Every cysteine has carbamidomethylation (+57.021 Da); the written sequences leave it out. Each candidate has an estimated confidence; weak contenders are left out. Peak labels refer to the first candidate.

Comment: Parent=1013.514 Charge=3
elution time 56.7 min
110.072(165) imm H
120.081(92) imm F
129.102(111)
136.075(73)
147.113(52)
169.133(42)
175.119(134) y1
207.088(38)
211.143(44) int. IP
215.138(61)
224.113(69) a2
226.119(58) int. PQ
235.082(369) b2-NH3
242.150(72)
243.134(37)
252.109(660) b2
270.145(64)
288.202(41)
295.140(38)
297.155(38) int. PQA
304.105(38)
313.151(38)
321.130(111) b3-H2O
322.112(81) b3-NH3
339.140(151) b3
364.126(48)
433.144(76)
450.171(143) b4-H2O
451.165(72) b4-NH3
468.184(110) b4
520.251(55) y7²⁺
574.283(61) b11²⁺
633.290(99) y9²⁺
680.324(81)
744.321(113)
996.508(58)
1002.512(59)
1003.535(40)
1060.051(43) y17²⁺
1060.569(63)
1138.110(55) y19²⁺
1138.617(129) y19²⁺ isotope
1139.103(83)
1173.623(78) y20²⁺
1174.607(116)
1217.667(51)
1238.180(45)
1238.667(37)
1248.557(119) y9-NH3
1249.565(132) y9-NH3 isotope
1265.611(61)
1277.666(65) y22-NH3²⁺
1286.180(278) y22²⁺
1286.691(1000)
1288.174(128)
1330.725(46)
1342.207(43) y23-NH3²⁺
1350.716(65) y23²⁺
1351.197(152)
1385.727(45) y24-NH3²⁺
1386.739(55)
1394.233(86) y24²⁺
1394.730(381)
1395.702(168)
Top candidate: NHSEPQAGVNLLLSSLIPEWQSCFRR
Probability: 0.90
Modified residues: only the fixed ones
Chemical formula: C133H208N40O40S
Bond coverage: 10 of 25
Neutral mass: 3037.520 Da

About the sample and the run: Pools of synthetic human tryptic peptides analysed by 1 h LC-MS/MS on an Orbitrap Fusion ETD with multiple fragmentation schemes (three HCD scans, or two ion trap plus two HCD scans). Sample conditions: run type: standard. The spectra were recorded with HCD fragmentation. No biological sample was used; the peptides were synthesised.